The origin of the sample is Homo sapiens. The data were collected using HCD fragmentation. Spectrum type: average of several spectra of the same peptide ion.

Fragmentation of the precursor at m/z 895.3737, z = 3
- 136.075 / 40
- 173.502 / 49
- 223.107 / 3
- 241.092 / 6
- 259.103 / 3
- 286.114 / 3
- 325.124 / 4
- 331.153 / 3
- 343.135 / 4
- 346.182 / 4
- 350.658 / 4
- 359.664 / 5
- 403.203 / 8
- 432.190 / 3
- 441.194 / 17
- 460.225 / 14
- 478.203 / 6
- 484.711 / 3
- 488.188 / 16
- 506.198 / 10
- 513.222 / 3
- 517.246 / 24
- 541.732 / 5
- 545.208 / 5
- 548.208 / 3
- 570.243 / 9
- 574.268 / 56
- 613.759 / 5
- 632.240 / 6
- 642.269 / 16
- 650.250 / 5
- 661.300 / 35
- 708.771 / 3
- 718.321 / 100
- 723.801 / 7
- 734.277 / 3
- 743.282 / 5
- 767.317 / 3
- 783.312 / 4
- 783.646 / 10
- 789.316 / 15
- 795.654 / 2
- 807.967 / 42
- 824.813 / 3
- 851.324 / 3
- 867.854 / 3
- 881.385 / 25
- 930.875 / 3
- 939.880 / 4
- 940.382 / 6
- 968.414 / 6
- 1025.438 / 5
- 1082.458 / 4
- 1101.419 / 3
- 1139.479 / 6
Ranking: {"GSRGGGGGGYGSGGSSYGSGGGSYGSGGGGGGGR": 0.99}
Molecular formula: C104H154N40O45
Share of listed intensity explained: 67%
Cleavages seen: 19 of 33
Protein match: Keratin, type II cytoskeletal 1 (KRT1, P04264)
Stretches of unproven order: G1-Y10, G13-S15, G31-R34
Assigned peaks:
mz,ion
136.075,Imm-Y
259.103,int(GSGG)
331.153,y9++
346.182,y4
350.658,y10-H2O++
359.664,y10++
403.203,y5
432.190,b11++
441.194,y11++
460.225,y6
484.711,y12++
513.222,y13++
517.246,y7
541.732,y14++
570.243,y15++
574.268,y8
613.759,y16++
642.269,y17++
661.300,y9
718.321,y10
723.801,y18++
767.317,y19++
867.854,y22++
881.385,y11
930.875,y24-H2O++
939.880,y24++
940.382,y24++ isotope
968.414,y12
1025.438,y13
1082.458,y14
1139.479,y15